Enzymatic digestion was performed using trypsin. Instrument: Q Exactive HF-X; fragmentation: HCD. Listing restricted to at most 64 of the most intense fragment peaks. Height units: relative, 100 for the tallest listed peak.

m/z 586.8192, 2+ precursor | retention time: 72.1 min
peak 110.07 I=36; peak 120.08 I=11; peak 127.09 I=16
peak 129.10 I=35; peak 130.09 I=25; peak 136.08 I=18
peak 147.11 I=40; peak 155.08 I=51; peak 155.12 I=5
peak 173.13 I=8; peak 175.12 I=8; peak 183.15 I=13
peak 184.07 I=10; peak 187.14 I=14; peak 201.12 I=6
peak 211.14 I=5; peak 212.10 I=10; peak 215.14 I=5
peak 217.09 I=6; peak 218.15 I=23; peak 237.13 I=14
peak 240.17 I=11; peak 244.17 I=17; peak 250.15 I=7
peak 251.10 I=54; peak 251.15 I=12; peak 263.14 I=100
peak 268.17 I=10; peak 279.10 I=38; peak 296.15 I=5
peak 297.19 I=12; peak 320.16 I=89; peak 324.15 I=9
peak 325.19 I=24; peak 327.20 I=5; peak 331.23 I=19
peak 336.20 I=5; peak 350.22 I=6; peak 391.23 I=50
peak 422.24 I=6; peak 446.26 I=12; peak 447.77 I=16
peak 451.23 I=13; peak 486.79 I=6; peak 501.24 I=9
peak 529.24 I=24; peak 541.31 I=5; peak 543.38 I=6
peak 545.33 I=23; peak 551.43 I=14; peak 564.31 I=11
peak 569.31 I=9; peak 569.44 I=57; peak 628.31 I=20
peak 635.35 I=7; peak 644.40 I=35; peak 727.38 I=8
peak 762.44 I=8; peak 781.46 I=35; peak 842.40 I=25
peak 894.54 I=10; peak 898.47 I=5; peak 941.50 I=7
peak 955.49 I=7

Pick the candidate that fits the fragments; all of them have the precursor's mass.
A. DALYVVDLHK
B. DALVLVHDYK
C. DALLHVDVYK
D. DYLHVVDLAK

D

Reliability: 99%
Interpreted peaks: imm H 110.07 | y(1)-H2O+ 129.10 | y(1)-NH3+ 130.09 | imm Y 136.08 | y(1)+ 147.11 | y(2)-NH3+ 201.12 | y(2)+ 218.15 | int HV 237.13 | a(2)+ 251.10 | int LH 251.15 | b(2)+ 279.10 | y(3)+ 331.23 | int HVV 336.20 | int LHV 350.22 | y(7)++ 391.23 | y(4)+ 446.26 | y(8)++ 447.77 | int HVVD 451.23 | a(4)+ 501.24 | b(4)+ 529.24 | y(5)+ 545.33 | b(5)+ 628.31 | y(6)+ 644.40 | b(6)+ 727.38 | y(7)+ 781.46 | b(7)+ 842.40 | y(8)+ 894.54 | b(8)+ 955.49